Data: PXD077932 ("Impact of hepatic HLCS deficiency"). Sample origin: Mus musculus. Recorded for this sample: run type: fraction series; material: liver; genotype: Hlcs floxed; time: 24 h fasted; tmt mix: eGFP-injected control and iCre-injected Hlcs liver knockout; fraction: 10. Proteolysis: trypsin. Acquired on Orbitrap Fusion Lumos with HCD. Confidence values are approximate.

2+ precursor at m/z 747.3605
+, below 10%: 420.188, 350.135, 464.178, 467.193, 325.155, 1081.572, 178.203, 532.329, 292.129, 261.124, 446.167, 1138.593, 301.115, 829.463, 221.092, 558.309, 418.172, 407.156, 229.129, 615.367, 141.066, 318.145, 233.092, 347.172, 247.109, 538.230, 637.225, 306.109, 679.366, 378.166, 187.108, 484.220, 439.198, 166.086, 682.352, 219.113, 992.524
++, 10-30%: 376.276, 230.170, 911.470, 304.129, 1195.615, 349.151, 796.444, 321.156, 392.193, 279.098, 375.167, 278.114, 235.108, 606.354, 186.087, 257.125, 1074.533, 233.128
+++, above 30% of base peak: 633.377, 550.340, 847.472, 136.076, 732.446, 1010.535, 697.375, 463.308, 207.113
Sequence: AYGGAYDVM[+15.9949]SSK[+229.1629] (confidence 99%)
Mods: oxidation on M9 and a TMT 6/10/11-plex tag on K12
Formula: C62[13C]4H101N14[15N]O22S
Theoretical neutral mass: 1492.7071 Da
Precursor error: -0.4 ppm
Bonds covered: 10 of 11
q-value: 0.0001
From protein: Propionyl-CoA carboxylase beta chain, mitochondrial (Pccb, Q99MN9)
Protein positions: 436-447
Organism: Mus musculus
Ion assignments: imm Y 136.076, internal GGA 186.087, a2+ 207.113, tag ion 230.170, b2+ 235.108, internal YGG 278.114, b3+ 292.129, a4+ 321.156, b4+ 349.151, internal AYD 350.135, y1+ 376.276, internal YDV 378.166, a5+ 392.193, internal GAYD 407.156, b5+ 420.188, y2+ 463.308, y3-H2O+ 532.329, y3+ 550.340, y4-CH4SO+ 633.377, y4-H2O+ 679.366, y4+ 697.375, y5-CH4SO+ 732.446, y5+ 796.444, y6-CH4SO+ 847.472, y6+ 911.470, y7-CH4SO+ 1010.535, y7+ 1074.533, y8-CH4SO+ 1081.572, y9-CH4SO+ 1138.593, y10-CH4SO+ 1195.615